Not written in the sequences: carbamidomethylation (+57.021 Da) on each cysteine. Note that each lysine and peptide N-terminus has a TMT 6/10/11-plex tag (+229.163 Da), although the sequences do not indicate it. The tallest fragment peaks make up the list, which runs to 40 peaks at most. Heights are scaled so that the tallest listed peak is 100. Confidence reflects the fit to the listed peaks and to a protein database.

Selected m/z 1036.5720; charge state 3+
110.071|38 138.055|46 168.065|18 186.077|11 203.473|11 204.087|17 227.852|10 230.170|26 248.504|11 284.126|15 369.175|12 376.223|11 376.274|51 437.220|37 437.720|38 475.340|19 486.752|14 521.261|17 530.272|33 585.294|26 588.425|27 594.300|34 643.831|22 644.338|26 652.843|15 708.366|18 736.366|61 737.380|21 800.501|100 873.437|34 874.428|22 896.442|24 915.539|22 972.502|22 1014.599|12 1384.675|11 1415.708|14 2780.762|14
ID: DYIDHVSQVQPVDGVVLVDPDLVK
Match probability: 99%
Other possibilities: none
Elemental formula: C135[13C]8H229N31[15N]2O43
Monoisotopic mass: 3106.6956 Da
Error: -0.5 ppm
Intensity explained: 70%
Cleavages seen: 12 of 23
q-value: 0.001
Protein match: S-arrestin (SAG, P10523)
Position in protein: 34-57
Order not shown by the fragments: D1-D4, Q10-L17, P20-D21
Marked peaks: immonium H at 110.07; tag ion at 230.17; int. PVDG at 369.18; y1 at 376.27; b5(2+) at 437.22; b5(2+) M+1 at 437.72; y2 at 475.34; b6(2+) at 486.75; b7-H2O(2+) at 521.26; b7(2+) at 530.27; b8-H2O(2+) at 585.29; y3 at 588.43; b8(2+) at 594.30; b9(2+) at 643.83; b9(2+) M+1 at 644.34; b4 at 736.37; y5 at 800.50; b5 at 873.44; y6 at 915.54; b6 at 972.50; y7 at 1014.60

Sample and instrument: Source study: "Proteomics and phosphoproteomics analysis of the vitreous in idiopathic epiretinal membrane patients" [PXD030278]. Sample organism: Homo sapiens. Protein digestion was performed with trypsin. Instrument = Orbitrap Exploris 480; fragmentation = HCD.